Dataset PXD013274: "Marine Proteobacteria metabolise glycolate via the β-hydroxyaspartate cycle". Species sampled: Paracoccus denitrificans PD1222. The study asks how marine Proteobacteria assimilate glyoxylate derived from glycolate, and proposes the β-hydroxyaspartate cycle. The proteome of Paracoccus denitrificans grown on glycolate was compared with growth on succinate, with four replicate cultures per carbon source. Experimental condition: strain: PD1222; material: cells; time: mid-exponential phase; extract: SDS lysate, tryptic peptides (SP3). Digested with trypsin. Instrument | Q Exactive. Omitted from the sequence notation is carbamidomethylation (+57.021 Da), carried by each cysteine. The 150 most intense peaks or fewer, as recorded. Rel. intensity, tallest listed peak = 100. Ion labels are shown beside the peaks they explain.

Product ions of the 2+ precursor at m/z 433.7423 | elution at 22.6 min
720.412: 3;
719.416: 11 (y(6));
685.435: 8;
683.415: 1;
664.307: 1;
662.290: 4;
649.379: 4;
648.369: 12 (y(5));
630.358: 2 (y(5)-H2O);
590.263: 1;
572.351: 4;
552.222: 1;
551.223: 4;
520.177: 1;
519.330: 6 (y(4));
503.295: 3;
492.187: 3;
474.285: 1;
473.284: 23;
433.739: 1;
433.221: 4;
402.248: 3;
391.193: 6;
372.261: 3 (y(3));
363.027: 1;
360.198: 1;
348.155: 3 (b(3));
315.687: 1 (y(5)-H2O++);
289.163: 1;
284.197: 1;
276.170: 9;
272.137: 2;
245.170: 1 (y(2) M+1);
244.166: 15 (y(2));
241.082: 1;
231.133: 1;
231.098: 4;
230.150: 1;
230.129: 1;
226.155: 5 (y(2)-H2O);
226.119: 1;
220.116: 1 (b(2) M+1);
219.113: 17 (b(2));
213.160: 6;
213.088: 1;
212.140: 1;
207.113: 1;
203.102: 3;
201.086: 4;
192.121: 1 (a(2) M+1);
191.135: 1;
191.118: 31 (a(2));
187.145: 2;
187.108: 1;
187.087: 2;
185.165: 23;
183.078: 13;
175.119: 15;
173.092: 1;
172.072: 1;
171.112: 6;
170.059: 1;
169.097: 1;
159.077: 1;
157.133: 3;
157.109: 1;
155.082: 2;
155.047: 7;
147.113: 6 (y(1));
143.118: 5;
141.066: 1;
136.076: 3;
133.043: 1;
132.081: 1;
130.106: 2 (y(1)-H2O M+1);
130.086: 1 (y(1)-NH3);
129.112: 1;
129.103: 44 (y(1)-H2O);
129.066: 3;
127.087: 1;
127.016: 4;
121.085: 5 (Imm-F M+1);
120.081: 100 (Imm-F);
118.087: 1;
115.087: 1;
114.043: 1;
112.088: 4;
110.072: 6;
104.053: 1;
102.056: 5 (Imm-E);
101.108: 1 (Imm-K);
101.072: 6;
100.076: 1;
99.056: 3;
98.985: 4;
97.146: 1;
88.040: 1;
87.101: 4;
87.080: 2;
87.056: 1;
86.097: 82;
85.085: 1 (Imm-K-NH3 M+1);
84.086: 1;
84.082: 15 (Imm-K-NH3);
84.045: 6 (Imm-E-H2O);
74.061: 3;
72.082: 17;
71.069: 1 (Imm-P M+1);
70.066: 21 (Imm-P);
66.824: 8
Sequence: FAEFKPK
Assignment confidence: 99%
Molecular formula: C43H63N9O10; Protein: Acetyl-CoA hydrolase (Pden_4309, A1BA29)